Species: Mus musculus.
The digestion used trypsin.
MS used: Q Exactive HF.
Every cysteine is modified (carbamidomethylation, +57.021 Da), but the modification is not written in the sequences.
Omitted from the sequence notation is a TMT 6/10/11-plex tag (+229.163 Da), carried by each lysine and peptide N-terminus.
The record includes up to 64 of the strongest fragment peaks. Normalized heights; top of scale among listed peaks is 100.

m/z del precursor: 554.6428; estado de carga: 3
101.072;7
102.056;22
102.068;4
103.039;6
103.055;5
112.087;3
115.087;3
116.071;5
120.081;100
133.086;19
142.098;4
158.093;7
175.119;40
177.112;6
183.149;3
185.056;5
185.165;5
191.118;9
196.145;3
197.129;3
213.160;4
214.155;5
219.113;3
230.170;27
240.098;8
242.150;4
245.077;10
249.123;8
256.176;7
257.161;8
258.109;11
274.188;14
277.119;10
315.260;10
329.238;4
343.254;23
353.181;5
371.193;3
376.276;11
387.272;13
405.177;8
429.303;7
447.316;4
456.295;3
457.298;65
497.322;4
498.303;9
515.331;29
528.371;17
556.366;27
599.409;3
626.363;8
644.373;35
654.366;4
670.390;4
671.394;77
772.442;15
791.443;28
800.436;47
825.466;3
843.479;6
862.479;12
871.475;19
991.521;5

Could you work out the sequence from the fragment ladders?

A neutral mass of 1660.907 Da follows from the precursor at m/z 554.6428 with charge 3+.

Reading from the C-terminal end, the y series starts at water plus a proton (19.018):
y1 175.119: +156.101 = R
y2 274.188: +99.069 = V
y3 387.272: +113.084 = L/I
y4 515.331: +128.059 = Q
y5 644.373: +129.042 = E
y6 791.443: +147.070 = F
y7 862.479: +71.036 = A
y8 991.521: +129.042 = E
Beyond the last y ion, up to the whole peptide (MH+): 670.39 = a gap, not read here

b ions read from the N-terminal end; the starting point is a proton (1.007):
b1 343.254: +342.247 = L/I with the terminal +229.16
b2 457.298: +114.044 = N
b3 556.366: +99.068 = V
b4 671.394: +115.028 = D
b5 800.436: +129.042 = E
b6 871.475: +71.039 = A

Record: peptide LNVDEAFEQLVR, matched; mass 1660.899 Da, calculated. These steps cannot tell L from I.

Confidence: high
Assigned peaks:
175.119,y1
274.188,y2
387.272,y3
515.331,y4
644.373,y5
791.443,y6
862.479,y7
991.521,y8
343.254,b1
457.298,b2
556.366,b3
671.394,b4
800.436,b5
871.475,b6
158.093,y1-NH3
256.176,y2-H2O
257.161,y2-NH3
497.322,y4-H2O
498.303,y4-NH3
626.363,y5-H2O
654.366,b4-NH3
315.260,a1
429.303,a2
528.371,a3
772.442,a5
843.479,a6
185.165,internal LV-CO
191.118,internal AF-CO
213.160,internal LV
214.155,internal QL-CO
219.113,internal AF
240.098,internal EQ-H2O
242.150,internal QL
245.077,internal DE
249.123,internal FE-CO
258.109,internal EQ
277.119,internal FE
353.181,internal EQL-H2O
371.193,internal EQL
405.177,internal FEQ
101.072,imm(Q)
102.056,imm(E)
112.087,imm(R-NH3)
120.081,imm(F)
230.170,cleaved tag